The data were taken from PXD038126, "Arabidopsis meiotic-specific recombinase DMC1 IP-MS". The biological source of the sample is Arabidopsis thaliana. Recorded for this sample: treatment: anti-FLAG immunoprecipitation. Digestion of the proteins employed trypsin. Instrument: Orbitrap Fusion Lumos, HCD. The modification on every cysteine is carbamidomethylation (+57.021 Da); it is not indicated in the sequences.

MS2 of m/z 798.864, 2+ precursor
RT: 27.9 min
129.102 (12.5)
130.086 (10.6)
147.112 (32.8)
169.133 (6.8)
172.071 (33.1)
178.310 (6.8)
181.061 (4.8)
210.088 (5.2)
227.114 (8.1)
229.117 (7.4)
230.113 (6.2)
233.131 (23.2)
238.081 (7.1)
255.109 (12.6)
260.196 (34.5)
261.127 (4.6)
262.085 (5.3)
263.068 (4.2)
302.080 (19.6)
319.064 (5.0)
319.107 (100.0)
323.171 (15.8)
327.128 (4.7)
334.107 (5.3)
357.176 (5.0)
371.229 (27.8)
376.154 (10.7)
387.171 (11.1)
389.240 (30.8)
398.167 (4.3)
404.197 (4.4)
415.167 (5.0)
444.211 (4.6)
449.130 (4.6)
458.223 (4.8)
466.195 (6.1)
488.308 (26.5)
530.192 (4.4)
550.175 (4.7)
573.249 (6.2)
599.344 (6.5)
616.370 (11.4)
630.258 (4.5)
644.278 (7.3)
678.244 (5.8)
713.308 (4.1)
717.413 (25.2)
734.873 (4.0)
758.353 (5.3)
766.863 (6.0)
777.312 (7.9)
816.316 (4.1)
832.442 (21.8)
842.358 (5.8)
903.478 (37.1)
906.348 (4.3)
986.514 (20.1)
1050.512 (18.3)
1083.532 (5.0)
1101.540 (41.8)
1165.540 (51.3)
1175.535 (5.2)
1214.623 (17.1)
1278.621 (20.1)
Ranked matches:
1. GNM[Oxidation]IDM[Oxidation]ADTQVEIK, 99%
PTMs: oxidation on M3 and oxidation on M6
Theoretical neutral mass: 1595.7171 Da
Cleavages seen: 12 of 13
Neutral mass: 1595.713 Da
Residues the ladder does not order: G1-N2
Identified fragments:
y(1)-H2O: 129.102
y(1)-NH3: 130.086
y(1): 147.112
b(2): 172.071
int. ID: 229.117
int. TQ: 230.113
int. M[Oxidation]I-CO: 233.131
b(3)-CH4SO: 255.109
y(2): 260.196
int. M[Oxidation]I: 261.127
int. NM[Oxidation]: 262.085
int. DM[Oxidation]: 263.068
b(3)-NH3: 302.080
b(3): 319.107
int. DM[Oxidation]A: 334.107
int. QVE: 357.176
y(3)-H2O: 371.229
int. M[Oxidation]ID: 376.154
y(3): 389.240
b(4)-NH3: 415.167
int. DTQV: 444.211
int. DM[Oxidation]AD: 449.130
int. TQVE: 458.223
y(4): 488.308
b(5)-NH3: 530.192
y(5)-NH3: 599.344
y(5): 616.370
b(6)-CH4SO: 630.258
y(6): 717.413
parent-CH4SO++: 766.863
b(8)-CH4SO: 816.316
y(7): 832.442
y(8): 903.478
y(9)-CH4SO: 986.514
y(9): 1050.512
y(10)-CH4SO: 1101.540
y(10): 1165.540
y(11)-CH4SO: 1214.623
y(11): 1278.621